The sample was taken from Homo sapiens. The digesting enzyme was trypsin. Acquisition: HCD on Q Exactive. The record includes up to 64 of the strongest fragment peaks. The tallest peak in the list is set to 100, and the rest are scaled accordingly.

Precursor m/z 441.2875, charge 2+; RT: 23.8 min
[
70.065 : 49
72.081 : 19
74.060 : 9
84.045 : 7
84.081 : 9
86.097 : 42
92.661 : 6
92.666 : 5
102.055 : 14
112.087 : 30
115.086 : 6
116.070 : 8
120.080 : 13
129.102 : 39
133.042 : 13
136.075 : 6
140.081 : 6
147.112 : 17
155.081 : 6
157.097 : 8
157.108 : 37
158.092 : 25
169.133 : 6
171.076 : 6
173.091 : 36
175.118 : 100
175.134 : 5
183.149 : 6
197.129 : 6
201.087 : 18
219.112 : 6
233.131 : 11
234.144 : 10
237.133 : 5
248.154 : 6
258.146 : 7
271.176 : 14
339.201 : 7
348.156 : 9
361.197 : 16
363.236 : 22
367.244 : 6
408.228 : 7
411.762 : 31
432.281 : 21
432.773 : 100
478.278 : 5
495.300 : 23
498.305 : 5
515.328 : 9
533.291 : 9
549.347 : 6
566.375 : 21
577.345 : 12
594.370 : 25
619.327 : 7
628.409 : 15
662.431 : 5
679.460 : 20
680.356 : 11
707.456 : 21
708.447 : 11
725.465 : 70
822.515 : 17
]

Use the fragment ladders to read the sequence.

The precursor sits at m/z 441.2875 with charge 2+, so the neutral mass is 880.560 Da.

y series | from C-terminus | start H2O + H+ (19.018):
y1 175.118: +156.100 = R
y? 515.328: +340.210 = a gap (residues unknown)
y? 628.409: +113.081 = L/I
y? 725.465: +97.056 = P
Last y ion to MH+: 156.10 = R

Starting from a proton (1.007), the b series reads from the N-terminus:
b? 367.244: +366.237 = a gap (residues unknown)
b? 495.300: +128.056 = Q
b? 594.370: +99.070 = V
b? 707.456: +113.086 = L/I
Going from the last b ion to the whole peptide (MH+ minus water): 156.10 = R

RPLQVLR matches; calculated mass 880.561 Da. The ladders do not distinguish L from I.

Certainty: 99%
Peak identities: 432.773 is precursor-NH3++, 175.118 is y1, 725.465 is y6, 70.065 is immonium P, 86.097 is immonium L/I, 157.108 is y1-H2O, 112.087 is immonium R-NH3, 594.370 is b5, 158.092 is y1-NH3, 495.300 is b4, 363.236 is y6++, 707.456 is b6, 432.281 is precursor-H2O++, 566.375 is a5, 679.460 is a6, 72.081 is immonium V, 628.409 is y5, 271.176 is y2-NH3, 577.345 is b5-NH3, 515.328 is y4, 339.201 is int PLQ, 84.045 is immonium Q-NH3, 367.244 is b3, 248.154 is b4++, 478.278 is b4-NH3, 237.133 is b2-NH3, 498.305 is y4-NH3